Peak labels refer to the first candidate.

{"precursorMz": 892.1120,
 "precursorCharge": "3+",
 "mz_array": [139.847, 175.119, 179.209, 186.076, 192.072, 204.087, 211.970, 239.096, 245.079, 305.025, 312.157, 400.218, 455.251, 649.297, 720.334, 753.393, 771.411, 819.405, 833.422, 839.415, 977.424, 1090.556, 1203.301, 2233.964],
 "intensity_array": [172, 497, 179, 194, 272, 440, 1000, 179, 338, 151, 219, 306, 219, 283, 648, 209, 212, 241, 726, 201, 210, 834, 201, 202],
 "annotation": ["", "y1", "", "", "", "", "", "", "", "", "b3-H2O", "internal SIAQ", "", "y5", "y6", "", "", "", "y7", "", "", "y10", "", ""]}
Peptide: ESIAQVAAISAADEEVGSLIAE[+14.0157]AMER [speculative, 20%]; alternatively ESIAQVAAISAADEEVGSLIAEAME[+14.0157]R [speculative, 20%]
Localization is not certain.

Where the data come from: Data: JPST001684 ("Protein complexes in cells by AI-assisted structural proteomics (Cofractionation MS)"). Material from Bacillus subtilis subsp. subtilis str. 168 was analysed. Recorded for this sample: strain: 168. Protease for the digest: trypsin. Mass spectrometer used: Q Exactive.